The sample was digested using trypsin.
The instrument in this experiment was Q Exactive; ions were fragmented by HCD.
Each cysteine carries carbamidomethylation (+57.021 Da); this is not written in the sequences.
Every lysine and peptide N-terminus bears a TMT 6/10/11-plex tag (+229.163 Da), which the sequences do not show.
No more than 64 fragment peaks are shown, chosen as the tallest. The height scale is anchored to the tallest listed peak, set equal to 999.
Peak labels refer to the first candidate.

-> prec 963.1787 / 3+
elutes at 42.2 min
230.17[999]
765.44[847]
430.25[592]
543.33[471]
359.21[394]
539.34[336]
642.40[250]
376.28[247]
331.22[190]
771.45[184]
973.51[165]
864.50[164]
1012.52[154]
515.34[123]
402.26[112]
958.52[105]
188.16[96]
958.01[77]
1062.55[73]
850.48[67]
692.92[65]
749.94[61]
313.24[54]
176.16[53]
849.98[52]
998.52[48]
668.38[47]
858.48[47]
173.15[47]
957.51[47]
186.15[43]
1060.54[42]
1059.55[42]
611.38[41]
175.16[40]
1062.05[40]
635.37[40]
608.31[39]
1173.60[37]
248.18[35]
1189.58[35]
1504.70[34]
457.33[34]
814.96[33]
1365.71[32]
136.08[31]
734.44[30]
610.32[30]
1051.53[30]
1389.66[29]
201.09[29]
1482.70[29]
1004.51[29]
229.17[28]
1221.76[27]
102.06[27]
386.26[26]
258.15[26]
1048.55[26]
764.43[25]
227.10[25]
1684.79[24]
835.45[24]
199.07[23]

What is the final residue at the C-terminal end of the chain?
Lysine (K).

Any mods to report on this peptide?
No, none.

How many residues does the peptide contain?
Number of residues: 19.

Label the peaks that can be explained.
376.28 y1
539.34 y2
668.38 y3
765.44 y4
864.50 y5
1221.76 y6
611.38 y6 2+
692.92 y7 2+
749.94 y8 2+
849.98 y10 2+
958.01 y12 2+
359.21 b1
430.25 b2
543.33 b3
642.40 b4
771.45 b5
858.48 b6
973.51 b7
1060.54 b8
1189.58 b9
1389.66 b11
1012.52 b14 2+
1062.05 b15 2+
331.22 a1
402.26 a2
515.34 a3
957.51 precursor-NH3 3+
201.09 internal EA
227.10 internal PE
457.33 internal KV
635.37 internal NYK
734.44 internal NYKV
102.06 E immonium
136.08 Y immonium
230.17 tag ion
850.48 y10 2+ M+1
958.52 y12 2+ M+1
1062.55 b15 2+ M+1

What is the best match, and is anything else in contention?
EAIVESDSEAENYKVPEYK
P(correct): 99%